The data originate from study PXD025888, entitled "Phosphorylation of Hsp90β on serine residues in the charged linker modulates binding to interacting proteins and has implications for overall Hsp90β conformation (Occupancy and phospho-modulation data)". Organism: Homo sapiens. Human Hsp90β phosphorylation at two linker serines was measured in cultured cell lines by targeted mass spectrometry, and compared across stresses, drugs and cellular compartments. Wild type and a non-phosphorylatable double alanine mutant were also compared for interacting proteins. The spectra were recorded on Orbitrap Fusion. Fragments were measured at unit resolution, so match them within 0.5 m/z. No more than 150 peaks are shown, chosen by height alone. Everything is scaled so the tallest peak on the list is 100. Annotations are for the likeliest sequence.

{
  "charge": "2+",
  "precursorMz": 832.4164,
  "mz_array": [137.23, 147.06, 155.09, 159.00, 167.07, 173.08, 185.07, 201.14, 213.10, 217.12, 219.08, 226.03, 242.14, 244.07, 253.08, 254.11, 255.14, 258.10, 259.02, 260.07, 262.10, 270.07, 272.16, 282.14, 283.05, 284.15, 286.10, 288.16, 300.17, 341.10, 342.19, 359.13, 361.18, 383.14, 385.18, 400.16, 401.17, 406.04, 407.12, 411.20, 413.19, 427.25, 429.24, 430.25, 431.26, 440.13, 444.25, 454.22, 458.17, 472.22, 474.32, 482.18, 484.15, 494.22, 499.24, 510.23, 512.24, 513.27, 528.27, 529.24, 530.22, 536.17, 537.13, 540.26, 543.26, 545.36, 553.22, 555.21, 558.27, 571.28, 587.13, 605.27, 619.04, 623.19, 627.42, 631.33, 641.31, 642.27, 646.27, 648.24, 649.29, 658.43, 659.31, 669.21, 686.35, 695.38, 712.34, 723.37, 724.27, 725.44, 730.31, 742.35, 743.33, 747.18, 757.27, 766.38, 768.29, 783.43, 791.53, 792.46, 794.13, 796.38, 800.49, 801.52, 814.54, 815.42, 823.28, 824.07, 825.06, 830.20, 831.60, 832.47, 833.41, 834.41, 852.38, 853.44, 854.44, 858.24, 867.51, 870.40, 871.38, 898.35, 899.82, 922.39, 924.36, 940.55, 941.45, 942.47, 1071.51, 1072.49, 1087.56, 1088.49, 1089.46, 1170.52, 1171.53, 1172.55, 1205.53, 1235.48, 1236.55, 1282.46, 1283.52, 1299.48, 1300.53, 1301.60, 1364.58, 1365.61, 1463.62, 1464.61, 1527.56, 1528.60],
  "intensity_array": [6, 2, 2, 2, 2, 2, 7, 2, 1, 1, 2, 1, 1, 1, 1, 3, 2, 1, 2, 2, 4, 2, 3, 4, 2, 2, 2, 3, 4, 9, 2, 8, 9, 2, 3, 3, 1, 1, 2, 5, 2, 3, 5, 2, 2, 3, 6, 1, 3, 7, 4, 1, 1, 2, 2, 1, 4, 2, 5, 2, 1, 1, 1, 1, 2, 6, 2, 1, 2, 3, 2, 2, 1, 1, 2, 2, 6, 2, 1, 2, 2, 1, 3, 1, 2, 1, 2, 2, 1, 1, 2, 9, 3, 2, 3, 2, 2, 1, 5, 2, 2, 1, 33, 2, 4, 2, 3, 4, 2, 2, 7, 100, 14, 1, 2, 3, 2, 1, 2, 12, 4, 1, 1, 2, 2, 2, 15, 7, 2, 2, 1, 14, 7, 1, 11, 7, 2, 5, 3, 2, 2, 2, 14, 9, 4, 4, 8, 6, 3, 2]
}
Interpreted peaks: 185.07 [y1], 400.16 [y3], 528.27 [y4], 641.31 [y5], 742.35 [y6], 870.40 [y7], 941.45 [y8], 1088.49 [y9], 1235.48 [y10], 1364.58 [y11], 1527.56 [y12], 300.17 [b2], 429.24 [b3], 723.37 [b5], 922.39 [b7], 512.24 [b8^2+], 167.07 [y1-H2O], 254.11 [y2-H2O], 383.14 [y3-NH3], 510.23 [y4-H2O], 852.38 [y7-H2O], 853.44 [y7-NH3], 1071.51 [y9-NH3], 282.14 [b2-H2O], 411.20 [b3-H2O], 558.27 [b4-H2O], 823.28 [precursor-H2O^2+], 430.25 [b3 isotope], 529.24 [y4 isotope], 642.27 [y5 isotope], 743.33 [y6 isotope], 854.44 [y7-NH3 isotope], 871.38 [y7 isotope], 942.47 [y8 isotope], 1089.46 [y9 isotope], 1365.61 [y11 isotope], 1528.60 [y12 isotope]
Sequence: K[Label:13C(6)15N(2)]YEM[Oxidation]FAQTLQQSR[Label:13C(6)15N(4)] (prob. 0.99)
Modified residues: a heavy SILAC label on K1, oxidation on M4 and a heavy SILAC label on R13
Error: +1.7 ppm
Share of listed intensity explained: 26%
Cleavages seen: 11 of 12
Protein's organism: Homo sapiens
Precursor neutral mass: 1662.818 Da
Stretches of unproven order: Q11-S12